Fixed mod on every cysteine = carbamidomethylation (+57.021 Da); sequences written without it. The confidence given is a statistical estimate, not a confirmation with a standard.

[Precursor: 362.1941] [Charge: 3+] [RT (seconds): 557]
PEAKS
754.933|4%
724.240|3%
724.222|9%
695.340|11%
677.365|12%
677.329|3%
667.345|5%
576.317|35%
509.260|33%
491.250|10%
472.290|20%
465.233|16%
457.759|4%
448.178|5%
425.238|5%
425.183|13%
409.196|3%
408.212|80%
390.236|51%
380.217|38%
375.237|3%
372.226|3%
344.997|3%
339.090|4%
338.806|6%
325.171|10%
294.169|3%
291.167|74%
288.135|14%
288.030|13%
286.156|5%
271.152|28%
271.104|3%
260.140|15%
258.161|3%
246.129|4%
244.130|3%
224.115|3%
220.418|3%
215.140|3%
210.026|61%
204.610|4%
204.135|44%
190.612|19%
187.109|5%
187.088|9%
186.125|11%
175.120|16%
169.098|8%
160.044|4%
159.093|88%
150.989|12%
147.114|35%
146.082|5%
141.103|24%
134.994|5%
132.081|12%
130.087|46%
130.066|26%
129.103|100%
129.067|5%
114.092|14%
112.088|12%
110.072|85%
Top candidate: RGGHTWVSGK
Match confidence: confident, 99%
Elemental formula: C47H73N17O13
Calculated mass: 1083.5574 Da
Intensity explained: 71%
From protein: E3 SUMO-protein ligase ZNF451 (ZNF451, Q9Y4E5)
Location: 158-167
Protein's organism: Homo sapiens
Residues the ladder does not order: R1-G3
Labelled peaks:
110.072 immonium H
112.088 immonium R-NH3
129.103 y1-H2O
130.087 y1-NH3
147.114 y1
159.093 immonium W
186.125 y2-H2O
187.109 y2-NH3
204.135 y2
204.610 b4²⁺
244.130 internal-VSG
246.129 b5-H2O²⁺
258.161 internal-WV-CO
260.140 internal-TW-CO
271.152 b3
286.156 internal-WV
288.135 internal-TW
291.167 y3
372.226 y4-H2O
380.217 a4
390.236 y4
408.212 b4
491.250 b5-H2O
509.260 b5
576.317 y5
667.345 a6
677.329 b6-H2O
677.365 y6
695.340 b6

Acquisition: This sample is of Homo sapiens origin. Recorded for this sample: strain: U2OS; material: cells; method: Q Exactive HF; fraction: F4. enzyme=trypsin. Frag. method: HCD.